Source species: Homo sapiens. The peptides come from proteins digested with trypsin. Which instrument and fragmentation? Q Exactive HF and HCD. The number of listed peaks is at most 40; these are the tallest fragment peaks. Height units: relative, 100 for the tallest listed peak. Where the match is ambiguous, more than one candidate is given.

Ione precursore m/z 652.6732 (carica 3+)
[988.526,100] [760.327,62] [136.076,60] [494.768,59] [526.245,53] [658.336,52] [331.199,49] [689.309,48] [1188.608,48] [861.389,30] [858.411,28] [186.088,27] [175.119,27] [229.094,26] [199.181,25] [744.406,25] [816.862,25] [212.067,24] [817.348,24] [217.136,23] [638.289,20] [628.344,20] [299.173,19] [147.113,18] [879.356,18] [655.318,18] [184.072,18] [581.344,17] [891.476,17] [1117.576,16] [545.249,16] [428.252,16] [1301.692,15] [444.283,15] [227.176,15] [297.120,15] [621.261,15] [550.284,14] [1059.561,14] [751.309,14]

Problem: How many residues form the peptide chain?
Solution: The peptide is 17 residues long.

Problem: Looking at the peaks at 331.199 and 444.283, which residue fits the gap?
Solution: A gap of 113.084 fits leucine or isoleucine (L/I), residue mass 113.084.

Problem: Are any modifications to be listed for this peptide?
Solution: Negative.

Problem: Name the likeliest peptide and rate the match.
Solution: NNQGQLIAEPFYHLPSK
Chance of being right: 99%
Other contenders: none found

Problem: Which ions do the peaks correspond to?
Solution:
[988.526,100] [y8] [760.327,62] [n/a] [136.076,60] [immonium Y] [494.768,59] [y8++] [526.245,53] [n/a] [658.336,52] [PFYHL internal] [331.199,49] [y3] [689.309,48] [n/a] [1188.608,48] [y10] [861.389,30] [n/a] [858.411,28] [n/a] [186.088,27] [QG internal] [175.119,27] [n/a] [229.094,26] [b2] [199.181,25] [LI-CO internal] [744.406,25] [y6] [816.862,25] [n/a] [212.067,24] [b2-NH3] [817.348,24] [n/a] [217.136,23] [n/a] [638.289,20] [b6-NH3] [628.344,20] [n/a] [299.173,19] [GQL internal] [147.113,18] [y1] [879.356,18] [n/a] [655.318,18] [b6] [184.072,18] [n/a] [581.344,17] [y5] [891.476,17] [y7] [1117.576,16] [y9] [545.249,16] [PFYH internal] [428.252,16] [n/a] [1301.692,15] [y11] [444.283,15] [y4] [227.176,15] [LI internal] [297.120,15] [n/a] [621.261,15] [n/a] [550.284,14] [y9-H2O++] [1059.561,14] [n/a] [751.309,14] [n/a]